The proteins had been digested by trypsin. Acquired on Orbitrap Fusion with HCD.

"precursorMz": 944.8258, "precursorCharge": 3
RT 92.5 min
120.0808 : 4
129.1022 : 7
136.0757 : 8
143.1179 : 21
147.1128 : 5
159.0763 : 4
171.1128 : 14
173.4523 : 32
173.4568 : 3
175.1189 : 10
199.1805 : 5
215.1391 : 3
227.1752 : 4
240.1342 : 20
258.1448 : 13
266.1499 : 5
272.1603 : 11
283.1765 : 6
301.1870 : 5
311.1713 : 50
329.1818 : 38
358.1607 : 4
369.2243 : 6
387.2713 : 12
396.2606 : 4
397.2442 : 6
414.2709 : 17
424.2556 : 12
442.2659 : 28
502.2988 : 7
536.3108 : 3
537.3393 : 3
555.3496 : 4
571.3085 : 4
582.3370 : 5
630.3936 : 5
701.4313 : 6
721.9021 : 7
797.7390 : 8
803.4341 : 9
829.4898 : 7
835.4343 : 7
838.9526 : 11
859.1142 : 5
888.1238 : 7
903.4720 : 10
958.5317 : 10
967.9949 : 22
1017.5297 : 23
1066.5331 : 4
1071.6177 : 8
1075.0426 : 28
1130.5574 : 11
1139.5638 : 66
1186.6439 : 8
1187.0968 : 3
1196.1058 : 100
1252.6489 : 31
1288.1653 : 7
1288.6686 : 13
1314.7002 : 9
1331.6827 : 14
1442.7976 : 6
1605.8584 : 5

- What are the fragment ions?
  y1 +R at 175.12, y3 +LV at 387.27, y4 +D at 502.30, y5 +K at 630.39, y6 +A at 701.43, y7 +Q at 829.49, y8 +E at 958.53, y9 +I at 1071.62, y9²⁺ at 536.31, y10 +D at 1186.64, y11 +Q at 1314.70, y12 +K at 1442.80, y12²⁺ at 721.90, y13 +Y at 1605.86, y13²⁺ at 803.43, y14²⁺ +A at 838.95, y15²⁺ +E at 903.47, y16²⁺ +E at 967.99, y17²⁺ +V at 1017.53, y18²⁺ +D at 1075.04, y19²⁺ +E at 1139.56, y20²⁺ +I at 1196.11, y21²⁺ +I at 1252.65, y22²⁺ +A at 1288.17, y22³⁺ at 859.11, y23²⁺ +S at 1331.68, y23³⁺ at 888.12, b2 +GL at 171.11, b3 +S at 258.14, b4 +A at 329.18, b5 +I at 442.27, b6 +I at 555.35, b19²⁺ at 1066.53, y19-H2O²⁺ at 1130.56, y20-H2O²⁺ at 1187.10, b3-H2O at 240.13, b4-H2O at 311.17, b5-H2O at 424.26, b6-H2O at 537.34, a2 at 143.12, a4 at 301.19, a5 at 414.27, int(SA) at 159.08, int(II-CO) at 199.18, int(II) at 227.18, int(LSA) at 272.16, int(IED) at 358.16, imm(Y) at 136.08, y22²⁺ isotope at 1288.67

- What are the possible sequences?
  * GLSAIIEDVEEAYKQDIEQAKDLVR, high